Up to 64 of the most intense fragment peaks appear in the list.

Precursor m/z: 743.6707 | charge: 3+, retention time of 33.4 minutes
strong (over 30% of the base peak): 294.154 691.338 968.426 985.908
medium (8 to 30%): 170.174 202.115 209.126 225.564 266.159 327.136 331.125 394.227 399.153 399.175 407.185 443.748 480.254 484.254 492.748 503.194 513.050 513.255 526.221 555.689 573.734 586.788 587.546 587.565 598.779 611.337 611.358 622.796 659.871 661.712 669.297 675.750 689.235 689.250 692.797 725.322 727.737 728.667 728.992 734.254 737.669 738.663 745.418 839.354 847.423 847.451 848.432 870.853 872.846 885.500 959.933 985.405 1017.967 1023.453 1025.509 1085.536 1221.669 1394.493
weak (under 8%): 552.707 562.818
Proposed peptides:
#1 [+57.0215]-HVVSC[+57.0215]SSQDSTHC[+57.0215]AENLLK | very low
#2 H[+57.0215]VVSC[+57.0215]SSQDSTHC[+57.0215]AENLLK | very low
Positional isomers that this scan does not fully resolve.
Fragment matches for the leading candidate: 266.159: a2, 294.154: b2, 331.125: internal-SQD, 480.254: b4, 492.748: y8^2, 586.788: y10^2, 737.669: p-H2O^3, 847.423: y7, 848.432: y7+i, 968.426: y17^2, 985.405: b17^2, 1017.967: y18^2, 1085.536: y9

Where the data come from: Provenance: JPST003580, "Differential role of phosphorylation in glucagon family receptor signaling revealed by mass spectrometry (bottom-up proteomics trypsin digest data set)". The origin of the sample is Homo sapiens. For digestion, trypsin was used.